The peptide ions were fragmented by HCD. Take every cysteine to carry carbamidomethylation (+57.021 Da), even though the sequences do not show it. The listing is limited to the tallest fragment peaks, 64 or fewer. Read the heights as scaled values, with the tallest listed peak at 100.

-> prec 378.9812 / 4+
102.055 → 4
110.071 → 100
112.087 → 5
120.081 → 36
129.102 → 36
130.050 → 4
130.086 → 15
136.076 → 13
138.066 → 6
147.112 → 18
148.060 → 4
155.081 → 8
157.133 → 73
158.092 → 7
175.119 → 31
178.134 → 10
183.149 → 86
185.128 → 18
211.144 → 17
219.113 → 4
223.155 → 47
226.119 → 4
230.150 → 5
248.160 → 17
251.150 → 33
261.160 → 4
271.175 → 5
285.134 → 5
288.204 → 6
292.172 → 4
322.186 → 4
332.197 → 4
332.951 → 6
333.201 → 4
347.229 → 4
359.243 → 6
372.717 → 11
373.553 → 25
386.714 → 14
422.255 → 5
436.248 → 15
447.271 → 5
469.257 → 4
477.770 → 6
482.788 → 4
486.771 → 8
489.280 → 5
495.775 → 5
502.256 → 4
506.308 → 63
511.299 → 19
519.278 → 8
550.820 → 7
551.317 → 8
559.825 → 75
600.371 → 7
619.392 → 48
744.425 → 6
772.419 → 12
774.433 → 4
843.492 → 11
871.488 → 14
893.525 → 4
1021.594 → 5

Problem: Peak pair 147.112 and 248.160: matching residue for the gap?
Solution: gap=101.048; residue=threonine (T); residue mass=101.048

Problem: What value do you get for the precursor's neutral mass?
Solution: It comes to 1511.896 Da, via (m/z − 1.00728) × 4.

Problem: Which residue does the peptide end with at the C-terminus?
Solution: Lysine, symbol K.

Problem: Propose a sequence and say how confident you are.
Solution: ALPIPGAHRPGVVTK
Certainty: 0.99
Other candidates: none close

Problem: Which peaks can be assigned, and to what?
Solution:
mz,ion
110.071,H immonium
112.087,R-NH3 immonium
129.102,y1-H2O
130.086,y1-NH3
147.112,y1
157.133,a2
185.128,b2
226.119,internal PGA
230.150,y2-H2O
248.160,y2
332.951,y13⁴⁺
333.201,y13⁴⁺ 13C
347.229,y3
373.553,y11³⁺
447.271,y8²⁺
482.788,y9²⁺
511.299,y10²⁺
519.278,internal PGAHR
550.820,y11-H2O²⁺
551.317,y11-NH3²⁺
559.825,y11²⁺
600.371,y6
893.525,y8
1021.594,y10